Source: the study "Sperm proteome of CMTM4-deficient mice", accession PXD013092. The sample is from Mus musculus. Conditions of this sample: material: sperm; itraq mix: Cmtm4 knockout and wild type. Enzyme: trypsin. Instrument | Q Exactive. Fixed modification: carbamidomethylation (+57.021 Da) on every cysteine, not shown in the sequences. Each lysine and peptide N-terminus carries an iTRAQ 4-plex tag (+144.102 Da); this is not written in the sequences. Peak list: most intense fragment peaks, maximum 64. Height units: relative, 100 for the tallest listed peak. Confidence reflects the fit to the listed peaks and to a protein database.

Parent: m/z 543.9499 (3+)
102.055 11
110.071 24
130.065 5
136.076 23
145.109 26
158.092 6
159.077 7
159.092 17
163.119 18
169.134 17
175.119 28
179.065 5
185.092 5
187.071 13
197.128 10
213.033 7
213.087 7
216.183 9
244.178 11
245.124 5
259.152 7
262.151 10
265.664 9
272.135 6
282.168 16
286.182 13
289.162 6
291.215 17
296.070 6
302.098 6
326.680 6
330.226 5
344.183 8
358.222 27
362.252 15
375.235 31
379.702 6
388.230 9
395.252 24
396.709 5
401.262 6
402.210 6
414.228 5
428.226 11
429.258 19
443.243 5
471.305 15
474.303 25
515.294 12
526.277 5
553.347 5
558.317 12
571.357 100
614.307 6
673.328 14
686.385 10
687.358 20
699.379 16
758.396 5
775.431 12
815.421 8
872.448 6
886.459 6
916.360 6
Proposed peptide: HLYEAGEDPVLSR (confident, 99%)
Chemical formula: C69[13C]3H112N19[15N]O23
Precursor error: -0.1 ppm
Share of listed intensity explained: 59%
Backbone bonds with an ion: 12 of 12
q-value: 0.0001
Taxon: Mus musculus
Stretches of unproven order: none
Peak assignments: 102.055 [immonium E], 110.071 [immonium H], 136.076 [immonium Y], 145.109 [tag ion], 158.092 [y1-NH3], 159.077 [int GE-CO], 169.134 [int PV-CO], 175.119 [y1], 185.092 [int DP-CO], 187.071 [int GE], 197.128 [int PV], 213.087 [int DP], 245.124 [y2-NH3], 262.151 [y2], 282.168 [b1], 286.182 [y5 2+], 302.098 [int GED], 344.183 [b4 2+], 375.235 [y3], 379.702 [b5 2+], 395.252 [b2], 474.303 [y4], 553.347 [y5-H2O], 558.317 [b3], 571.357 [y5], 686.385 [y6], 687.358 [b4], 758.396 [b5], 815.421 [b6], 872.448 [y8]